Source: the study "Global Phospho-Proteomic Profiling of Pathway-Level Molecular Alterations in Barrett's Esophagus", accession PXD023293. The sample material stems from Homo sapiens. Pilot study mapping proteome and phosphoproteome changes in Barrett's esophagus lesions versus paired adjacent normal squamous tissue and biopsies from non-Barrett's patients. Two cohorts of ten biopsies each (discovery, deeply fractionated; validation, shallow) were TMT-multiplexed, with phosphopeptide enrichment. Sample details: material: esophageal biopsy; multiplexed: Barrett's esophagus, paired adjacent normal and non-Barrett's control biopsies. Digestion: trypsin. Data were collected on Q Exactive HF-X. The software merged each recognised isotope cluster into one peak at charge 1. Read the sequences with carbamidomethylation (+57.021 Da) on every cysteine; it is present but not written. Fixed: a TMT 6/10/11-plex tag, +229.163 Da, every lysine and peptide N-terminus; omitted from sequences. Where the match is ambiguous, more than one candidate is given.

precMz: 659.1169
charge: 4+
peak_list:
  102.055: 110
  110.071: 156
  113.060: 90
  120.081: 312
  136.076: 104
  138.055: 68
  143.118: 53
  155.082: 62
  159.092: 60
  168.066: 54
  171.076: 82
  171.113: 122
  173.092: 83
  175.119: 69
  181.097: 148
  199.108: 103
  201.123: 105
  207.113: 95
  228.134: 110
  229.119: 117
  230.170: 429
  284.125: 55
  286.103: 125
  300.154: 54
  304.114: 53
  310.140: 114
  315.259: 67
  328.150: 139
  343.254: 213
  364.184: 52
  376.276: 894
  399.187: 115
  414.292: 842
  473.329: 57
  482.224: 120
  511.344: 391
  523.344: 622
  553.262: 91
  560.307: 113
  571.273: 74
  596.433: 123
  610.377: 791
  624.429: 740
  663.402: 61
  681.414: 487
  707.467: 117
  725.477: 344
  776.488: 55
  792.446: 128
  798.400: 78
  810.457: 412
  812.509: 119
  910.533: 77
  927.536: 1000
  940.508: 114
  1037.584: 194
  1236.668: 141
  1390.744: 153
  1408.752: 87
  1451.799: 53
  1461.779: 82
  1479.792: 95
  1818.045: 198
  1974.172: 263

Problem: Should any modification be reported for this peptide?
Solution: None to report.

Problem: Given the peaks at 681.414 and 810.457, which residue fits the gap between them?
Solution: With a residue mass of 129.043, glutamate (E) matches the gap of 129.043.

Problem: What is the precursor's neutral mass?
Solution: Result 2632.438 Da; calc: (m/z − 1.00728) × 4.

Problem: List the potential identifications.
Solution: LAPITSDPTEATAVGAVEASFK, probability 0.99

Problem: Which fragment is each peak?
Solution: imm E (102.055) | imm F (120.081) | int. AV-CO (143.118) | int. AT-H2O (155.082) | int. AV (171.113) | int. AT (173.092) | int. PT-H2O (181.097) | int. PT (199.108) | int. VE-CO (201.123) | int. AVG (228.134) | int. VE (229.119) | tag ion (230.170) | int. TSD-H2O (286.103) | int. AVE (300.154) | int. TSD (304.114) | int. PTE-H2O (310.140) | a1 (315.259) | int. PTE (328.150) | b1 (343.254) | y1 (376.276) | int. PTEA (399.187) | b2 (414.292) | b3 (511.344) | y2 (523.344) | int. PTEATA (571.273) | a4 (596.433) | y3 (610.377) | b4 (624.429) | y4-H2O (663.402) | y4 (681.414) | b5-H2O (707.467) | b5 (725.477) | y5-H2O (792.446) | y5 (810.457) | b6 (812.509) | b7 (927.536) | y8 (1037.584) | b10-H2O (1236.668) | b12-H2O (1408.752) | b13-H2O (1479.792)

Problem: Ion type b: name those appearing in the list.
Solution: b1, b2, b3, b4, b5, b6 and b7.

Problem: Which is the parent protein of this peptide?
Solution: Pyruvate kinase PKM (PKM, P14618), residues 401 to 422.